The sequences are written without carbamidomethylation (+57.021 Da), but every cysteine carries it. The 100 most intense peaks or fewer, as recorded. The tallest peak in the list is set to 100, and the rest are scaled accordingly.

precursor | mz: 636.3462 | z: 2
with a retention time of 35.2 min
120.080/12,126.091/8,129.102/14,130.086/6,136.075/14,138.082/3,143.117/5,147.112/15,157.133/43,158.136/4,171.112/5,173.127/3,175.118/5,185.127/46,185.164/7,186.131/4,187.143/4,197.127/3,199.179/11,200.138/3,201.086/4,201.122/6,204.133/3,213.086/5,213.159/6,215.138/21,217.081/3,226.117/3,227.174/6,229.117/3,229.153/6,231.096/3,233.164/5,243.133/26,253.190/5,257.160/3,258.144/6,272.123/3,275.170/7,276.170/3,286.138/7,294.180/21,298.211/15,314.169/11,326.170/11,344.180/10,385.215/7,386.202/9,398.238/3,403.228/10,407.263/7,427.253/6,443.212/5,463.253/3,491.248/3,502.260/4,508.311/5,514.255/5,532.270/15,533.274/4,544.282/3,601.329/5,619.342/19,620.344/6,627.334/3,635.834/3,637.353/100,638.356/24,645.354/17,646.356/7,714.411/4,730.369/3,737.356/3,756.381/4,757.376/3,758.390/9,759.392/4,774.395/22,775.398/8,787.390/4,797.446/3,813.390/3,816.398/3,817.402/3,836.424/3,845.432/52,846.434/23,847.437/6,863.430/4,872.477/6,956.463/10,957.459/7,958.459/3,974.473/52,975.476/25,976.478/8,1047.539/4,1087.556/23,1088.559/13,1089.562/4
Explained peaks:
ion	m/z
y1-H2O	129.102
y1-NH3	130.086
y1	147.112
a2	157.133
a2 iso1	158.136
b2	185.127
b2 iso1	186.131
internal LI-CO	199.179
internal EA	201.086
internal IE-CO	215.138
internal LI	227.174
internal IE	243.133
y2-H2O	257.160
y2-NH3	258.144
y2	275.170
b3	298.211
internal IEA	314.169
y3-H2O	385.215
y3-NH3	386.202
y3	403.228
b4	427.253
internal IEAE	443.212
y4-H2O	514.255
y4	532.270
y4 iso1	533.274
y9++	544.282
b6	627.334
y5	645.354
y5 iso1	646.356
y6-H2O	756.381
y6	774.395
y6 iso1	775.398
y7	845.432
y7 iso1	846.434
y7 iso2	847.437
y8-H2O	956.463
y8-H2O iso1	957.459
y8-H2O iso2	958.459
y8	974.473
y8 iso1	975.476
y8 iso2	976.478
y9	1087.556
y9 iso1	1088.559
y9 iso2	1089.562
What it could be:
  ALIEAELEQQK	near certain, 99%
Modifications: none; Monoisotopic mass: 1270.6769 Da; Bond coverage: 9 of 10; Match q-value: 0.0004

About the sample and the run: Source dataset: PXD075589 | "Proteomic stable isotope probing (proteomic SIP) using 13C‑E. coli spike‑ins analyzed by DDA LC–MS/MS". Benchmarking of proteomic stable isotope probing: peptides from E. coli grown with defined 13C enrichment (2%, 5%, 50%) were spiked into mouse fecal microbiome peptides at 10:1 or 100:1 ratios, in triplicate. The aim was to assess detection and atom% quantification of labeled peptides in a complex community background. Cleaved with trypsin. Note that the data were acquired on Orbitrap Fusion with HCD fragmentation.